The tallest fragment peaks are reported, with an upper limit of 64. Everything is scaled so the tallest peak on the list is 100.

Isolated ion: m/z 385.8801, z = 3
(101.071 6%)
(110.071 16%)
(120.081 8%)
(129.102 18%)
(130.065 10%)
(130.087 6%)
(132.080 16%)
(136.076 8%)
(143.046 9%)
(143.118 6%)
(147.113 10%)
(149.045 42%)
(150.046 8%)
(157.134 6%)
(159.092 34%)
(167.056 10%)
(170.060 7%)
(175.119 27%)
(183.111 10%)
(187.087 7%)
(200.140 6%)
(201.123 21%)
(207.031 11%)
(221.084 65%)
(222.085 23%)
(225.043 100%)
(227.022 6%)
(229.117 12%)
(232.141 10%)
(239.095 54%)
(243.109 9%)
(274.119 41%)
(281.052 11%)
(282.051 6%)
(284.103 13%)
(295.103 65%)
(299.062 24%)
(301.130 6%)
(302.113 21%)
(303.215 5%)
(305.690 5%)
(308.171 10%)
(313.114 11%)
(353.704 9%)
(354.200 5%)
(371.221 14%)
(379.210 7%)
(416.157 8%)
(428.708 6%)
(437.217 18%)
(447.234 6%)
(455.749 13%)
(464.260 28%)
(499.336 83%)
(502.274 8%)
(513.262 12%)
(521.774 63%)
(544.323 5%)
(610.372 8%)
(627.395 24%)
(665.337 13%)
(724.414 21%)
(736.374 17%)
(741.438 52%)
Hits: {"IDWNQPVKR": "99%"}
Modifications: none | Elemental formula: C52H82N16O14 | Calculated mass: 1154.6196 Da | Intensity explained: 36% | Cleavages seen: 7 of 8 | Protein: Methionyl-tRNA formyltransferase (fmt, A0A4Q5HA89) | Location: 220-228 | Residues whose order the peaks leave open: P6-V7
Ion assignments: y(1) at 175.12, y(2) at 303.22, y(4) at 499.34, y(5) at 627.40, y(6) at 741.44, y(6)^2+ at 371.22, y(7)^2+ at 464.26, y(8)^2+ at 521.77, b(2) at 229.12, y(5)-17 at 610.37, y(5)-17^2+ at 305.69, y(6)-17 at 724.41, y(7)-17^2+ at 455.75, y(8)-17^2+ at 513.26, a(2) at 201.12, internal DWN at 416.16, immonium Q at 101.07, immonium W at 159.09

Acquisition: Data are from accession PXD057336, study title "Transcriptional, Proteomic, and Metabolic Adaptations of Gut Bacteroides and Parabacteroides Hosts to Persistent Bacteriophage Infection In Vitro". The digest was prepared with trypsin. MS instrument: Orbitrap Exploris 480 | fragmentation: HCD.